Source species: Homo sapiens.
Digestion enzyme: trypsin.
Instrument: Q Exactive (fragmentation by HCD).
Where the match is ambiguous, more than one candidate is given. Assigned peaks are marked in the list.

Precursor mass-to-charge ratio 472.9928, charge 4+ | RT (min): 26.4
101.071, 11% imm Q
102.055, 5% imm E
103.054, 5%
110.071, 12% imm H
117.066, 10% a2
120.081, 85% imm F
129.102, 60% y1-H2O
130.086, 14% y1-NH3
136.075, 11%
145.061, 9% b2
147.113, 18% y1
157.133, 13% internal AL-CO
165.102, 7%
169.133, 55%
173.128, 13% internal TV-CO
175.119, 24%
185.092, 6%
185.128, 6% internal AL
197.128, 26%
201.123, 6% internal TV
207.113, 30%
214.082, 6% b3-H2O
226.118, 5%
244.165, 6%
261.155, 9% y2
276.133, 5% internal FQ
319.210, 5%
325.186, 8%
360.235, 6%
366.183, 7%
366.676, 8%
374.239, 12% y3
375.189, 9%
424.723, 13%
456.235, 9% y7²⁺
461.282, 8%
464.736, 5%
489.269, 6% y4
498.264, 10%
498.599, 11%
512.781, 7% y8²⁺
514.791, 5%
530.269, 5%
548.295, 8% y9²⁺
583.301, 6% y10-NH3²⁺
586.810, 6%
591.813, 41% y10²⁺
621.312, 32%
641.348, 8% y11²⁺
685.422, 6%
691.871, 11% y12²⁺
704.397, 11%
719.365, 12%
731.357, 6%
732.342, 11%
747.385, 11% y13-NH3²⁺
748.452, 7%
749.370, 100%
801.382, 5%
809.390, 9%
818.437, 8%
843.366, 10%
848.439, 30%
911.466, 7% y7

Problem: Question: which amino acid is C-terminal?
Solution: Lysine, written K.

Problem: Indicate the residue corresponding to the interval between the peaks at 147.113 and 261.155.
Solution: The spacing comes out at 114.042. That corresponds to asparagine (N), residue mass 114.043.

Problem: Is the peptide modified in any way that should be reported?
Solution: Yes. Modification(s): deamidation on N14.

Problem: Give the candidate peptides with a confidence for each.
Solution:
1. GSSFQTVSALHREN[Deamidated]LNK (prob. 0.95)

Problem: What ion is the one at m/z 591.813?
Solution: mz=591.813; ion=y10²⁺; description=the last 10 residues (SALHRENLNK), charge 2+